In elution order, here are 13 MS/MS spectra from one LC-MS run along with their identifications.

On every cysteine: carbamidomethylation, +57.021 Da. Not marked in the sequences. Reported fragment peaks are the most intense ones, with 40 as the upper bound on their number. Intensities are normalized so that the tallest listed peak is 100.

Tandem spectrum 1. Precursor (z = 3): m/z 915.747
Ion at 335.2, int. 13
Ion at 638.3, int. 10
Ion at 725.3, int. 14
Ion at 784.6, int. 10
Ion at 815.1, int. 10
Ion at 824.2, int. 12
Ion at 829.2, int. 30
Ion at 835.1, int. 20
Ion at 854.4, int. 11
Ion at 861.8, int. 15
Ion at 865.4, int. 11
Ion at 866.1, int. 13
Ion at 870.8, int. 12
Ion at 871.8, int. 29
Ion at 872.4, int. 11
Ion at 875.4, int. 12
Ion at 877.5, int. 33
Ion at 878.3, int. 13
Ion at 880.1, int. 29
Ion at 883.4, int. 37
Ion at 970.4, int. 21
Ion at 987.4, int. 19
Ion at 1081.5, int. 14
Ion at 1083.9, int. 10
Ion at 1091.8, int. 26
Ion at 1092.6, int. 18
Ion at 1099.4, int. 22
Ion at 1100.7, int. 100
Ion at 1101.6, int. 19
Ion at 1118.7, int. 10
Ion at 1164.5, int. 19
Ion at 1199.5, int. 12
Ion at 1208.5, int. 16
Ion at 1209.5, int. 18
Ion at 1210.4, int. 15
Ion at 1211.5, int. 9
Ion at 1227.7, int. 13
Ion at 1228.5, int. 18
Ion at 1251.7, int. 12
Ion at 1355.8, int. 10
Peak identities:
| m/z | ion |
|---|---|
| 1100.7 | y21 2+ |
| 883.4 | y9 |
| 877.5 | y25 3+ |
| 829.2 | y16 2+ |
| 880.1 | y17 2+ |
| 1099.4 | y11 |
| 970.4 | y10 |
| 835.1 | y24 3+ |
| 1164.5 | y22 2+ |
| 987.4 | b9 |
| 1209.5 | y12-H2O |
| 1208.5 | y23 2+ |
| 1210.4 | y12-H2O M+1 |
| 725.3 | y7 |
| 335.2 | y3 |
| 824.2 | b15 2+ |
| 1251.7 | y24 2+ |
| 865.4 | y9-H2O |
| 854.4 | b8-H2O |
| 872.4 | b8 |
| 815.1 | b15-H2O 2+ |
| 638.3 | y6 |
Likeliest peptide: DQSSKPQTDTSSQKQESGTSSTDSTK
Probability correct: 0.99
Intensity explained: 65%; Bonds covered: 14 of 25; Protein match: Surface lipoprotein (p65, Q5ZZN0); Residues the ladder does not order: P6-T8, S11-Q15, G18-T19, S21-D23, S24-K26

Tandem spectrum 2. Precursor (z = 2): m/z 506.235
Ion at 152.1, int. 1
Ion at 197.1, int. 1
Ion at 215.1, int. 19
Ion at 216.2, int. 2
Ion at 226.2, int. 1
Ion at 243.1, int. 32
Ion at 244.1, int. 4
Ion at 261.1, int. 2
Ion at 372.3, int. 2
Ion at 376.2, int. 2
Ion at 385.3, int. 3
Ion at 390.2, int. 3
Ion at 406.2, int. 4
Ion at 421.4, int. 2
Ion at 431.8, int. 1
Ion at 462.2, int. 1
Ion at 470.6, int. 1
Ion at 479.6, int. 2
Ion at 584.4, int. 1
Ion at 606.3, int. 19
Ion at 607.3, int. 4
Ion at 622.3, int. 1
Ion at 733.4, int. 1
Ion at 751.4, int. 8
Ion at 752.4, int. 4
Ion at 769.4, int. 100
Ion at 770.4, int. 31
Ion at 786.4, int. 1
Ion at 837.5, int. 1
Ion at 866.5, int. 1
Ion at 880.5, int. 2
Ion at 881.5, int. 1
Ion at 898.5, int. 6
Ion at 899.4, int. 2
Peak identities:
| m/z | ion |
|---|---|
| 769.4 | y6 |
| 243.1 | b2 |
| 770.4 | y6 M+1 |
| 606.3 | y5 |
| 215.1 | a2 |
| 898.5 | y7 |
| 406.2 | b3 |
| 607.3 | y5 M+1 |
| 385.3 | y6 2+ |
| 390.2 | y3 |
| 261.1 | y2 |
| 899.4 | y7 M+1 |
| 880.5 | y7-H2O |
| 372.3 | y3-H2O |
| 622.3 | b5 |
| 881.5 | y7-H2O M+1 |
Likeliest peptide: LEYTDENK
Probability correct: 0.99
Intensity explained: 86%; Bonds covered: 5 of 7; Protein match: Protein p97 cilium adhesin (P97, Q601L9); Residues the ladder does not order: T4-D5, N7-K8

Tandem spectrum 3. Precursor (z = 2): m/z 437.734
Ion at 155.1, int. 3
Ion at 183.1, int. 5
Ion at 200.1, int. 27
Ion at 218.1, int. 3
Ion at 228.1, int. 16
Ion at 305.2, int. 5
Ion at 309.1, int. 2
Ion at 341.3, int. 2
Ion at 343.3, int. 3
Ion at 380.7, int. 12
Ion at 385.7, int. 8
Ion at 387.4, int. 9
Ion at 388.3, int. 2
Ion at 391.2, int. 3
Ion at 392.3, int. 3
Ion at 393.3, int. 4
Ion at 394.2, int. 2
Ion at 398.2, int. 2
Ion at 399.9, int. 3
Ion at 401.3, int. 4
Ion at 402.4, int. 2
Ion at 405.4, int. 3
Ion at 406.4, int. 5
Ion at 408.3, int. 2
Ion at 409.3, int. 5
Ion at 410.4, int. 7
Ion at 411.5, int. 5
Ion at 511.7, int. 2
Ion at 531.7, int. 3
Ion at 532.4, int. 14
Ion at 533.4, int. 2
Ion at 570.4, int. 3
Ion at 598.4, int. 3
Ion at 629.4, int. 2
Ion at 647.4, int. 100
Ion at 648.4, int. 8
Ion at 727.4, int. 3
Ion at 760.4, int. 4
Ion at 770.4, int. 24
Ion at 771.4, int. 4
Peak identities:
| m/z | ion |
|---|---|
| 647.4 | y6 |
| 200.1 | a2 or y2-H2O |
| 228.1 | b2 |
| 532.4 | y5 |
| 380.7 | y7 2+ |
| 648.4 | y6 M+1 |
| 305.2 | y3 |
| 401.3 | y4-NH3 |
| 760.4 | y7 |
| 570.4 | b5 |
| 343.3 | b3 |
| 218.1 | y2 |
| 533.4 | y5 M+1 |
Likeliest peptide: NLDNLSAK
Probability correct: 0.85
Other contenders: anything else, 0.15
Intensity explained: 63%; Bonds covered: 5 of 7; Protein match: tRNA-specific 2-thiouridylase MnmA (mnmA, Q600M2); Residues the ladder does not order: N4-L5, A7-K8

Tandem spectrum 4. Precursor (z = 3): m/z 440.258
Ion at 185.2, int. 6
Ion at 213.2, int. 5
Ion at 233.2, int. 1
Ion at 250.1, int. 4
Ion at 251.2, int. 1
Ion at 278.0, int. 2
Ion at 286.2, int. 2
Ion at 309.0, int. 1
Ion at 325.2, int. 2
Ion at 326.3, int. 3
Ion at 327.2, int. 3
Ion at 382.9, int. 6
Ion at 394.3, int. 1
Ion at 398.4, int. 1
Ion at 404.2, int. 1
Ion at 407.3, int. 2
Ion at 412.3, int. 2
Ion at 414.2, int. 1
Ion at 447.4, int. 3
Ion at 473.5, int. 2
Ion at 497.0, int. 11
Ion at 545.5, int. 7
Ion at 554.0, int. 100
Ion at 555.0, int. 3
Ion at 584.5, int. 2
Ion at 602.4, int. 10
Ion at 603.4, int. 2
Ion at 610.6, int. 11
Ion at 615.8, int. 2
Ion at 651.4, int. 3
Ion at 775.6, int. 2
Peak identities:
| m/z | ion |
|---|---|
| 554.0 | y9 2+ |
| 497.0 | y8 2+ |
| 610.6 | y10 2+ |
| 185.2 | a2 |
| 382.9 | y6 2+ |
| 213.2 | b2 |
| 651.4 | y5 |
| 327.2 | b3 |
| 447.4 | y7 2+ |
| 407.3 | y10 3+ |
Likeliest peptide: VLNVEIPNHKR
Probability correct: 0.99
Intensity explained: 74%; Bonds covered: 6 of 10; Protein match: Small ribosomal subunit protein uS13 (rpsM, Q601J1); Residues the ladder does not order: P7-R11

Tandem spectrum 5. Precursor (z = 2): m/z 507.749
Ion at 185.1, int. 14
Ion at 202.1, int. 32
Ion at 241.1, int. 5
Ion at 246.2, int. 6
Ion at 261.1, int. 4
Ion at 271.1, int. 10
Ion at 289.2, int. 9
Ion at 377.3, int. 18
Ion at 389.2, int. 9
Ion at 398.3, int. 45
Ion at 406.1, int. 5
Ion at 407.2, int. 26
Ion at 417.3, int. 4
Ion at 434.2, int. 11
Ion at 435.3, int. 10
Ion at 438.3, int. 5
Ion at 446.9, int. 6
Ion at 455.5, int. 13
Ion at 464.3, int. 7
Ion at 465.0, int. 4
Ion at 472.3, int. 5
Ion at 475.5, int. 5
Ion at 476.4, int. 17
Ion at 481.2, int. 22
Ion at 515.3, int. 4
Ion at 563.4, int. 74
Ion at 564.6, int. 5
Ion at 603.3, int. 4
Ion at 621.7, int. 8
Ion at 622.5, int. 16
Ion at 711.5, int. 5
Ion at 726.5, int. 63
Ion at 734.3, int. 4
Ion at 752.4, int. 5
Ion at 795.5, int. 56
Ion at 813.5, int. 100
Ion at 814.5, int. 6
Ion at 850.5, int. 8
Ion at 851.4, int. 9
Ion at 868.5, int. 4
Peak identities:
| m/z | ion |
|---|---|
| 813.5 | y7 |
| 563.4 | y5 |
| 726.5 | y6 |
| 398.3 | y7-H2O 2+ |
| 202.1 | b2 |
| 407.2 | y7 2+ |
| 377.3 | y3 |
| 476.4 | y4 |
| 185.1 | b2-NH3 |
| 455.5 | y8-H2O 2+ |
| 434.2 | b4-H2O |
| 271.1 | b3-H2O |
| 851.4 | b8-NH3 |
| 289.2 | b3 |
| 850.5 | b8-H2O |
| 464.3 | y8 2+ |
| 814.5 | y7 M+1 |
| 246.2 | y2 |
| 752.4 | b7-NH3 |
| 261.1 | a3 |
| 868.5 | b8 |
Likeliest peptide: SNSYSVMVK
Probability correct: 0.99
Intensity explained: 72%; Bonds covered: 8 of 8; Protein match: ATPase dynein-related AAA domain-containing protein (mhp696, Q5ZZL2); Residues the ladder does not order: none

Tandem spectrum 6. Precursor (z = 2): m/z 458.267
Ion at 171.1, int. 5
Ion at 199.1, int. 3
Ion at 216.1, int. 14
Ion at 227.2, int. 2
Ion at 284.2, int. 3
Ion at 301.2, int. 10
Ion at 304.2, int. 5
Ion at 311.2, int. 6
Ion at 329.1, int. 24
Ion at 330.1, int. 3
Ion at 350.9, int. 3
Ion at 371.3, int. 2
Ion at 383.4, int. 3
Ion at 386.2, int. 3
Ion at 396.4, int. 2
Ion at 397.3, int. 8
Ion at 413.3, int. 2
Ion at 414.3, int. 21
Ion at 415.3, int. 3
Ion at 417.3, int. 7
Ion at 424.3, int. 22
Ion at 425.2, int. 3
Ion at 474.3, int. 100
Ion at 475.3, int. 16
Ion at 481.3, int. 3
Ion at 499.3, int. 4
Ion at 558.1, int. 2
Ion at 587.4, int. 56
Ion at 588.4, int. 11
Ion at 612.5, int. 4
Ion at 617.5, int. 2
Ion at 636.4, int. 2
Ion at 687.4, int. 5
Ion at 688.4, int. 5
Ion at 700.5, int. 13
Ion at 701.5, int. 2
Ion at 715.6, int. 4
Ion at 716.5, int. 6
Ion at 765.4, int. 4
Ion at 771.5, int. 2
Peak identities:
| m/z | ion |
|---|---|
| 474.3 | y4 |
| 587.4 | y5 |
| 329.1 | b4 |
| 424.3 | b5-H2O |
| 414.3 | a5 |
| 475.3 | y4 M+1 |
| 216.1 | b3 |
| 700.5 | y6 |
| 588.4 | y5 M+1 |
| 301.2 | a4 |
| 417.3 | y3 |
| 311.2 | b4-H2O |
| 304.2 | y2 |
| 612.5 | b7 |
| 499.3 | b6 |
| 199.1 | b3-NH3 |
| 425.2 | b5-H2O M+1 |
| 386.2 | y7 2+ |
| 481.3 | b6-H2O |
| 350.9 | y6 2+ |
| 771.5 | y7 |
| 701.5 | y6 M+1 |
Likeliest peptide: SGALLGLER
Probability correct: 0.99
Intensity explained: 84%; Bonds covered: 6 of 8; Protein match: Threonine--tRNA ligase (thrS, Q5ZZU9); Residues the ladder does not order: S1-G2, E8-R9

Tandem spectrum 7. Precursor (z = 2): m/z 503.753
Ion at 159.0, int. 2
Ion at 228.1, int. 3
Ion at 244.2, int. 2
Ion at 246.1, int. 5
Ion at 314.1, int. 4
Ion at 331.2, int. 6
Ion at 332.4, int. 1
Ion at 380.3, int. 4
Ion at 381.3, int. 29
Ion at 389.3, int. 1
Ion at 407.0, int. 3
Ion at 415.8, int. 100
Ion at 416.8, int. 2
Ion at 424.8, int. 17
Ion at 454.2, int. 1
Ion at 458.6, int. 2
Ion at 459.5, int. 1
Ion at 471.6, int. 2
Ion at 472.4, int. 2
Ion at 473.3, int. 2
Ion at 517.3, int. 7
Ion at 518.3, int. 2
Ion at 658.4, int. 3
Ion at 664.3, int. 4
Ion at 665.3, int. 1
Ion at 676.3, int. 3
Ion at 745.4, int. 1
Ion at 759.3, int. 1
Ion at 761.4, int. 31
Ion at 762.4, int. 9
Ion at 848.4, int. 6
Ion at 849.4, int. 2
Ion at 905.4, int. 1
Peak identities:
| m/z | ion |
|---|---|
| 415.8 | y7-H2O 2+ |
| 761.4 | y6 |
| 381.3 | y6 2+ |
| 424.8 | y7 2+ |
| 762.4 | y6 M+1 |
| 517.3 | y4 |
| 848.4 | y7 |
| 331.2 | y3 |
| 246.1 | b3 |
| 314.1 | y3-NH3 |
| 664.3 | y5 |
| 676.3 | b6 |
| 228.1 | b3-H2O |
| 658.4 | b6-H2O |
| 849.4 | y7 M+1 |
| 473.3 | b5-NH3 |
| 244.2 | y2 |
| 518.3 | y4 M+1 |
| 665.3 | y5 M+1 |
Likeliest peptide: TGSPFWSPK
Probability correct: 0.99
Intensity explained: 91%; Bonds covered: 6 of 8; Protein match: Lipoprotein B (mhp390, Q600R4); Residues the ladder does not order: T1-G2, P8-K9

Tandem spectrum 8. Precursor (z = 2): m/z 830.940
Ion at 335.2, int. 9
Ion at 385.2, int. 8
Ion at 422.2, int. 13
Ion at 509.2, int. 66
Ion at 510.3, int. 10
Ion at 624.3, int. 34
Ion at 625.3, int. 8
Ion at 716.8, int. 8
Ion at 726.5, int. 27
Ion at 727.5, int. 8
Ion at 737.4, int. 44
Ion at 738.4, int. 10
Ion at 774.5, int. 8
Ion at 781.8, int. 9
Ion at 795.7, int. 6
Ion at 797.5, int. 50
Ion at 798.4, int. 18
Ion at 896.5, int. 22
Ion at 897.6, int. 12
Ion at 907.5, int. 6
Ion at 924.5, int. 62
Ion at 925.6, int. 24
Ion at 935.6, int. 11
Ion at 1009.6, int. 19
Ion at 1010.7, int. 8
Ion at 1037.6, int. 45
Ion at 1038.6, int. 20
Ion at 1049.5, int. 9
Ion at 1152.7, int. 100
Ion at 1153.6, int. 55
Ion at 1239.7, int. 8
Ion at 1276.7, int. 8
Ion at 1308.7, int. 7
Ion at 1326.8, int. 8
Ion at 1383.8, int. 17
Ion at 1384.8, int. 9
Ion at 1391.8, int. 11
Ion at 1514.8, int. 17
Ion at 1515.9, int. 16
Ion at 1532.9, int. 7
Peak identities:
| m/z | ion |
|---|---|
| 1152.7 | b10 |
| 509.2 | y5 |
| 924.5 | b8 |
| 1153.6 | b10 M+1 |
| 797.5 | a7 |
| 1037.6 | b9 |
| 737.4 | y7 |
| 624.3 | y6 |
| 726.5 | b6 |
| 925.6 | b8 M+1 |
| 1038.6 | b9 M+1 |
| 1009.6 | a9 |
| 1514.8 | b14 |
| 1383.8 | b13 |
| 1515.9 | b14 M+1 |
| 422.2 | y4 |
| 935.6 | y9 |
| 1391.8 | y13 |
| 738.4 | y7 M+1 |
| 510.3 | y5 M+1 |
| 335.2 | y3 |
| 1049.5 | y10 |
| 1384.8 | b13 M+1 |
| 727.5 | b6 M+1 |
| 774.5 | y14 2+ |
| 1276.7 | y12 |
| 1326.8 | b12 |
| 1239.7 | b11 |
| 385.2 | b3 |
| 625.3 | y6 M+1 |
| 1308.7 | b12-H2O |
| 907.5 | b8-NH3 |
Likeliest peptide: IRDNLNVVLDSSGMK
Probability correct: 0.99
Intensity explained: 89%; Bonds covered: 12 of 14; Protein match: Membrane protein P80 (mhp363, Q600U1); Residues the ladder does not order: N4-L5

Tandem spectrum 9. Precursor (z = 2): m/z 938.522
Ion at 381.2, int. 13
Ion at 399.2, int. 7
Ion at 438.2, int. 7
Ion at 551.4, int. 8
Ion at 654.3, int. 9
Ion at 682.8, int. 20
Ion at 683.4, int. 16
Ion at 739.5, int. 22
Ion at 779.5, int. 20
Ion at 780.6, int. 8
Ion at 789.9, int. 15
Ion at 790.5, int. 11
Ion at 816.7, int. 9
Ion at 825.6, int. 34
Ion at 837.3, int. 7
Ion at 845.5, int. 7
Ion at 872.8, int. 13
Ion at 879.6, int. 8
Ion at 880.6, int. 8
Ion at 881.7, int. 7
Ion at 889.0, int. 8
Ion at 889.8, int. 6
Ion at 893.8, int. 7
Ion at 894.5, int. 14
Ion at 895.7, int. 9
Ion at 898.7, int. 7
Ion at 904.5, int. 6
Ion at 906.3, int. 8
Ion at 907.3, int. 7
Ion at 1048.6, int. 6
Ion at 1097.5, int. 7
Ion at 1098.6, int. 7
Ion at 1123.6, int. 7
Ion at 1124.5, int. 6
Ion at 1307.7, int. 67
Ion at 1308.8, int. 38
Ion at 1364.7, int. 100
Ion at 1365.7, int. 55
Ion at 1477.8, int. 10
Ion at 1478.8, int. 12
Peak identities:
| m/z | ion |
|---|---|
| 1364.7 | y12 |
| 1307.7 | y11 |
| 1365.7 | y12 M+1 |
| 1308.8 | y11 M+1 |
| 825.6 | y15 2+ |
| 739.5 | y13 2+ |
| 682.8 | y12 2+ |
| 779.5 | y6 |
| 789.9 | y14 2+ |
| 894.5 | y7 |
| 381.2 | b4-H2O |
| 1478.8 | y13 M+1 |
| 1477.8 | y13 |
| 654.3 | y11 2+ |
| 895.7 | y7 M+1 |
| 816.7 | y15-H2O 2+ |
| 551.4 | b6-H2O |
| 780.6 | y6 M+1 |
| 1123.6 | y9 |
| 399.2 | b4 |
| 1097.5 | b11 |
| 1124.5 | y9 M+1 |
Likeliest peptide: IIATIGPSTQDYEVLKK
Probability correct: 0.99
Intensity explained: 77%; Bonds covered: 8 of 16; Protein match: Pyruvate kinase (pyk, Q601E7); Residues the ladder does not order: P7-S8, T9-Q10, Y12-K17

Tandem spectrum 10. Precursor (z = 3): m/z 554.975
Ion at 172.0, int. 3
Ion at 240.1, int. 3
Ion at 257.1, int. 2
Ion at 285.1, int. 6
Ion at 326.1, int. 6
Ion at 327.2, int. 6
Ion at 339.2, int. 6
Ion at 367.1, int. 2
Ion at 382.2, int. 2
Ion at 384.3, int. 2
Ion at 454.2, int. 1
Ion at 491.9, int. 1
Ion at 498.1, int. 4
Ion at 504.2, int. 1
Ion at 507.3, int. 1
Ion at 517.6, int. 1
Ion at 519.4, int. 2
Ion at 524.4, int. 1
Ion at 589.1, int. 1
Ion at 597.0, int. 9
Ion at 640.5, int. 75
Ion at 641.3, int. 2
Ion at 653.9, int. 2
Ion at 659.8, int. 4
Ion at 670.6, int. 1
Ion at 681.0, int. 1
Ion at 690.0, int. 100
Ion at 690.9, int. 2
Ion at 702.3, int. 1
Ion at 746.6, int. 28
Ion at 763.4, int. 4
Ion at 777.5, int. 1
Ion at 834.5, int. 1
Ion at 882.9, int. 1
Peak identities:
| m/z | ion |
|---|---|
| 690.0 | y13 2+ |
| 640.5 | y12 2+ |
| 746.6 | y14 2+ |
| 597.0 | y11 2+ |
| 285.1 | b3 |
| 763.4 | y6 |
| 498.1 | y14 3+ |
| 172.0 | b2 |
| 384.3 | b4 |
Likeliest peptide: GNIVSASSLAPDLYKK
Probability correct: 0.90
Intensity explained: 81%; Bonds covered: 5 of 15; Protein match: Large ribosomal subunit protein uL18 (rplR, Q601J8); Residues the ladder does not order: G1-N2, A6-A10, P11-K16

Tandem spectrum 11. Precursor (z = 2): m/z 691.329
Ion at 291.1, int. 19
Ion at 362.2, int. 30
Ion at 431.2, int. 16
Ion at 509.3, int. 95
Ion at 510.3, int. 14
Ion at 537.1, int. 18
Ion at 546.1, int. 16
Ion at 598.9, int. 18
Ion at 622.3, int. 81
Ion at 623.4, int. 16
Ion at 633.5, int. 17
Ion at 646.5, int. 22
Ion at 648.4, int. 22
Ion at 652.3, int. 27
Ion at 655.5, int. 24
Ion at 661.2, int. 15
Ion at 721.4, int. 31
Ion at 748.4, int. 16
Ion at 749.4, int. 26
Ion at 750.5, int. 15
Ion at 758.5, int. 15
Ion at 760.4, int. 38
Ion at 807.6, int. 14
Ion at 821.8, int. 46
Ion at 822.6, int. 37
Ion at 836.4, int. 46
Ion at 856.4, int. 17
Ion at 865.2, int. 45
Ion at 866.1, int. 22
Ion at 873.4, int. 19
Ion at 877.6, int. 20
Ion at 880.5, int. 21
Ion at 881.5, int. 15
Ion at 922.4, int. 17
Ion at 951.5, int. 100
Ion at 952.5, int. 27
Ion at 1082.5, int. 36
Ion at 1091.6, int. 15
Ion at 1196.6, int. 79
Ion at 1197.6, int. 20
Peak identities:
| m/z | ion |
|---|---|
| 951.5 | y9 |
| 509.3 | y5 |
| 622.3 | y6 |
| 1196.6 | y11 |
| 836.4 | y8 |
| 760.4 | b7 |
| 1082.5 | y10 |
| 721.4 | y7 |
| 362.2 | y4 |
| 952.5 | y9 M+1 |
| 1197.6 | y11 M+1 |
| 873.4 | b8 |
| 291.1 | y3 |
| 598.9 | y11 2+ |
| 856.4 | b8-NH3 |
| 546.1 | b5 |
| 623.4 | y6 M+1 |
| 431.2 | b4 |
| 1091.6 | b10 |
| 661.2 | b6 |
| 510.3 | y5 M+1 |
Likeliest peptide: GQNMDDVIFAGSK
Probability correct: 0.90
Intensity explained: 63%; Bonds covered: 9 of 12; Protein match: Chromosome partition protein Smc (p115, Q5ZZM9); Residues the ladder does not order: G1-Q2, G11-K13

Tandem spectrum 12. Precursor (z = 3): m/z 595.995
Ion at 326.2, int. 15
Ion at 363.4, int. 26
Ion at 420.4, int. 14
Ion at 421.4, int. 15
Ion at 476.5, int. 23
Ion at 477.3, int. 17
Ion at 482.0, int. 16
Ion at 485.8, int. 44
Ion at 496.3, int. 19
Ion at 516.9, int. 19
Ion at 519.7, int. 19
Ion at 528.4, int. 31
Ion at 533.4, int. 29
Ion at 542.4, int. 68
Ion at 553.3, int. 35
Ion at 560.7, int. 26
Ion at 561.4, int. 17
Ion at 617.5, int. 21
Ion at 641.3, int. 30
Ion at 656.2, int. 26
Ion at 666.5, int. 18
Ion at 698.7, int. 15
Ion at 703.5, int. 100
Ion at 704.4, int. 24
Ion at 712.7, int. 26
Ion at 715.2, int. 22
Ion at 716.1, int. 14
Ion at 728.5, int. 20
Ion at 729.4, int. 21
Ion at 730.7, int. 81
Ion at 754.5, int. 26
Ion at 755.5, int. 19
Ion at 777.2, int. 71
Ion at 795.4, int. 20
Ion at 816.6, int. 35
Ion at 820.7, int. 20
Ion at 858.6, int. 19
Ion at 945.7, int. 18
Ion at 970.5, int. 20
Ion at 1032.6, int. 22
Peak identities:
| m/z | ion |
|---|---|
| 703.5 | y6 |
| 777.2 | b13 2+ |
| 542.4 | b9 2+ |
| 485.8 | b8 2+ |
| 816.6 | y7 |
| 641.3 | b5 |
| 533.4 | b9-H2O 2+ |
| 363.4 | y3 |
| 754.5 | b6 |
| 656.2 | b11 2+ |
| 712.7 | b12 2+ |
| 704.4 | y6 M+1 |
| 476.5 | y4 |
| 1032.6 | y9 |
| 820.7 | b14 2+ |
| 970.5 | b8 |
| 496.3 | b4-NH3 |
| 516.9 | y9 2+ |
| 945.7 | y8 |
| 421.4 | b7 2+ |
Likeliest peptide: LRDQQISELINLESK
Probability correct: 0.99
Intensity explained: 59%; Bonds covered: 9 of 14; Protein match: Probable serine hydroxymethyltransferase (glyA, Q601P7); Residues the ladder does not order: L1-Q5, I10-N11

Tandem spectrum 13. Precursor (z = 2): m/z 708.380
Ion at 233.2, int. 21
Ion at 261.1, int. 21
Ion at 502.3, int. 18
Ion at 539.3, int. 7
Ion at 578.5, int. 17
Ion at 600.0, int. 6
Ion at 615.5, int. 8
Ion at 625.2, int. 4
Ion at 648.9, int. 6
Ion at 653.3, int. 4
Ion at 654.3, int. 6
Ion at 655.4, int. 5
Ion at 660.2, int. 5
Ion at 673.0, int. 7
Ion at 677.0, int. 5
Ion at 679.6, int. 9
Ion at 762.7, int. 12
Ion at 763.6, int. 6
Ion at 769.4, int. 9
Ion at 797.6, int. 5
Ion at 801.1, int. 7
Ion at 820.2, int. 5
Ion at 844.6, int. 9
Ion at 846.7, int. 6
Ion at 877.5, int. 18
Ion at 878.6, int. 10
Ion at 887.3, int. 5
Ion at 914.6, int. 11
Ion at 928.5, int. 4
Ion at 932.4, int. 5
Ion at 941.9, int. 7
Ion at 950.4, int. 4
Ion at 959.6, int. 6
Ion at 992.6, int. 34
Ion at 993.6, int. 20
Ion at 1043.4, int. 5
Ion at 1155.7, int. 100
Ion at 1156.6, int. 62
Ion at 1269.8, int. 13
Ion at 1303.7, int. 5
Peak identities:
| m/z | ion |
|---|---|
| 1155.7 | y9 |
| 992.6 | y8 |
| 233.2 | a2 |
| 261.1 | b2 |
| 993.6 | y8 M+1 |
| 502.3 | y4 |
| 877.5 | y7 |
| 578.5 | y9 2+ |
| 1269.8 | b10 |
| 762.7 | y6 |
| 914.6 | b7 |
| 878.6 | y7 M+1 |
| 615.5 | y5 |
| 539.3 | b4 |
| 763.6 | y6 M+1 |
| 654.3 | b5 |
| 1043.4 | b8 |
Likeliest peptide: LFYDDFLELIK
Probability correct: 0.99
Intensity explained: 63%; Bonds covered: 8 of 10; Protein match: YbhB/YbcL family Raf kinase inhibitor-like protein (mhp434, Q600M1); Residues the ladder does not order: L1-F2

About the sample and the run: Species listed for the study: Mesomycoplasma hyopneumoniae 232 and Mycoplasma feriruminatoris. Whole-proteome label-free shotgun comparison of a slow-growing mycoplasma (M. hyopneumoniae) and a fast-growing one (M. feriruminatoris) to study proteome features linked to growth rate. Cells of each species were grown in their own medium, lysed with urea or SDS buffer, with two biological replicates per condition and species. Sample conditions: strain: 232; material: cells; medium: Hayflick medium without glucose with 0.5% sodium pyruvate; time: 48 h growth. The digest was prepared with trypsin. Fragment spectra were generated by CID and measured on LTQ Orbitrap Velos. Fragments were measured at unit resolution, so match them within 0.5 m/z.